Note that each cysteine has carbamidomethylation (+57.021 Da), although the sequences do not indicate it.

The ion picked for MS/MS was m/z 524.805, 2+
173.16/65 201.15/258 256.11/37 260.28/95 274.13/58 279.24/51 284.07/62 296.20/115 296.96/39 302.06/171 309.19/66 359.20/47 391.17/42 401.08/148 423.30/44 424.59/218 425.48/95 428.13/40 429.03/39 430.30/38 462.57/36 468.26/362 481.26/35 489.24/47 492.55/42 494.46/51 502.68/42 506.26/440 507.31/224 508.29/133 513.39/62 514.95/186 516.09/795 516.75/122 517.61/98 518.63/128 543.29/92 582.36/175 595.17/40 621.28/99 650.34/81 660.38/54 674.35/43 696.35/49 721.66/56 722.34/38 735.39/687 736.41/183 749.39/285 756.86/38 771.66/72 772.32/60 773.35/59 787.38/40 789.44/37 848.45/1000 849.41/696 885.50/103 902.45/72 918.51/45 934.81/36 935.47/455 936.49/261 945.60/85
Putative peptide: ISINDFVLK, 0.99
Chemical formula: C49H81N11O14
Theoretical neutral mass: 1047.5964 Da
Backbone bonds with an ion: 8 of 8
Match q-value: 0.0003
Neutral mass: 1047.595 Da
Order not shown by the fragments: none
What each peak is:
173.16/65(a2) 201.15/258(b2) 256.11/37(unassigned) 260.28/95(y2) 274.13/58(unassigned) 279.24/51(unassigned) 284.07/62(unassigned) 296.20/115(b3-H2O) 296.96/39(unassigned) 302.06/171(unassigned) 309.19/66(unassigned) 359.20/47(y3) 391.17/42(unassigned) 401.08/148(unassigned) 423.30/44(unassigned) 424.59/218(unassigned) 425.48/95(unassigned) 428.13/40(b4) 429.03/39(unassigned) 430.30/38(unassigned) 462.57/36(unassigned) 468.26/362(y8++) 481.26/35(unassigned) 489.24/47(y4-NH3) 492.55/42(unassigned) 494.46/51(unassigned) 502.68/42(unassigned) 506.26/440(y4) 507.31/224(unassigned) 508.29/133(unassigned) 513.39/62(unassigned) 514.95/186(unassigned) 516.09/795(parent-H2O++) 516.75/122(parent-NH3++) 517.61/98(unassigned) 518.63/128(unassigned) 543.29/92(b5) 582.36/175(unassigned) 595.17/40(unassigned) 621.28/99(y5) 650.34/81(unassigned) 660.38/54(unassigned) 674.35/43(unassigned) 696.35/49(unassigned) 721.66/56(unassigned) 722.34/38(unassigned) 735.39/687(y6) 736.41/183(y6 isotope) 749.39/285(unassigned) 756.86/38(unassigned) 771.66/72(unassigned) 772.32/60(b7-NH3) 773.35/59(unassigned) 787.38/40(unassigned) 789.44/37(b7) 848.45/1000(y7) 849.41/696(y7 isotope) 885.50/103(b8-NH3) 902.45/72(b8) 918.51/45(y8-NH3) 934.81/36(unassigned) 935.47/455(y8) 936.49/261(y8 isotope) 945.60/85(unassigned)

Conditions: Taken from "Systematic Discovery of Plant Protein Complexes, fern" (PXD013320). Material from Ceratopteris richardii was analysed. Recorded for this sample: run type: fraction series; material: frond extract; extract: native extract, size exclusion chromatography. The digestion used trypsin. The instrument was Orbitrap Fusion. Fragment tolerance: 0.5 m/z.